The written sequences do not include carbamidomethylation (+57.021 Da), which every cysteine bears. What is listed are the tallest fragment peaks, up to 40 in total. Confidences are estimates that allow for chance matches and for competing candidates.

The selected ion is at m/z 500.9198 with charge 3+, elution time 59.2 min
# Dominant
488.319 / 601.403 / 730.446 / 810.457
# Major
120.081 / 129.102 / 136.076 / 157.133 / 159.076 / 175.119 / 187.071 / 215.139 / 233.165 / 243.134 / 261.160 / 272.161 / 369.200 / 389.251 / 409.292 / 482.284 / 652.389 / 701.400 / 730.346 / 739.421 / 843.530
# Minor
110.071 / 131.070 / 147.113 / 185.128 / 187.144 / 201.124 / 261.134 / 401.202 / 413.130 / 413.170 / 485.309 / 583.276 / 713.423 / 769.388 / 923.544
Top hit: EDGEFLASGIIGHR
Confidence in the match: 99%
Chemical formula: C65H101N19O22; Calculated mass: 1499.7369 Da; Mass error: +0.5 ppm; Share of listed intensity explained: 33%; Backbone bonds with an ion: 7 of 13; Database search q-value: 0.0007; Observed mass: 1499.738 Da; Order not fixed by the main ion series: E1-F5, G9-I10, G12-H13
Peak assignments: [(810.457, "y8+"), (739.421, "y7+"), (120.081, "F immonium"), (482.284, "y4+"), (652.389, "y6+"), (369.200, "y3+"), (175.119, "y1+"), (272.161, "internal-LAS"), (923.544, "y9+"), (110.071, "H immonium"), (413.130, "b4-H2O+")]

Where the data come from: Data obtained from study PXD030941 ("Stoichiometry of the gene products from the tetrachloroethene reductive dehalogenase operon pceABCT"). Cell-free extracts and soluble and membrane fractions from cultures grown on H2 with tetrachloroethene were analysed by discovery shotgun proteomics. These runs guided peptide selection for a targeted, heavy-peptide quantification. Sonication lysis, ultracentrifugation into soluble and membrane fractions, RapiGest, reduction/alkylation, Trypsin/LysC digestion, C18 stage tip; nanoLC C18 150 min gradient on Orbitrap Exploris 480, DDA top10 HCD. The protease here was trypsin. MS used: Orbitrap Exploris 480.